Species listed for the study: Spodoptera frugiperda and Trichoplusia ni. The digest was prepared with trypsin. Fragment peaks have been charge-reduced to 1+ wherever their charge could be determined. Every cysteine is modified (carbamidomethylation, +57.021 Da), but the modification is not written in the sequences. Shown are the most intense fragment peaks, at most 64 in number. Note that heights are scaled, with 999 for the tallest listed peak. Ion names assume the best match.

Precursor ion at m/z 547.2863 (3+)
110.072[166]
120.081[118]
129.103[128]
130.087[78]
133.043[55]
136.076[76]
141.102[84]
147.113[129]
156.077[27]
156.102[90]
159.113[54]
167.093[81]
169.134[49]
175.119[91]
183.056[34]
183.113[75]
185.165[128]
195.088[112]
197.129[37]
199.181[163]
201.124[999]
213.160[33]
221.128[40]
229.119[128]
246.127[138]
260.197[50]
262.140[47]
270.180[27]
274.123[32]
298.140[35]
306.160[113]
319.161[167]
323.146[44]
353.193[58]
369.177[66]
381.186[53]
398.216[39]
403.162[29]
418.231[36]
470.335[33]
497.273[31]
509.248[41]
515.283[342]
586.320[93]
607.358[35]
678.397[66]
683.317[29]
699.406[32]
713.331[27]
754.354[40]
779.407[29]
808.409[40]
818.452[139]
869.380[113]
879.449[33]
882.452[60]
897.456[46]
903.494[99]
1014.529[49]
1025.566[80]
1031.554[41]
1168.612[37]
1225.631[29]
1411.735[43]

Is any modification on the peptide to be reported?
No reportable modification.

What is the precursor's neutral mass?
Evaluating 3 × (m/z − 1.00728) gives 1638.837 Da.

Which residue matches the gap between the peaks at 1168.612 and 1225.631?
A difference of 57.019 is observed; it matches glycine (G), residue mass 57.021.

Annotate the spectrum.
mz,ion
201.124,a_2
515.283,y_5
319.161,y_3
110.072,H immonium
147.113,y_1
229.119,b_2
129.103,y_1-H2O
120.081,F immonium
195.088,internal-GH
903.494,y_9
586.320,y_6
167.093,internal-GH-CO
130.087,y_1-NH3
369.177,internal-PVGD
381.186,internal-SVGH
1014.529,y_10-NH3
169.134,internal-PV-CO
262.140,y_2
323.146,internal-GHQ
1411.735,y_14
1031.554,y_10
197.129,internal-PV
1168.612,y_11
418.231,y_4
298.140,b_3-H2O
699.406,y_7
497.273,y_5-H2O
1225.631,y_12

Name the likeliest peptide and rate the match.
DISVGHQGFLAPVGDK (0.99)

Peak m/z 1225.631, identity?
You are looking at y_12 at m/z 1225.631, which corresponds to the last 12 residues (GHQGFLAPVGDK), charge 1+.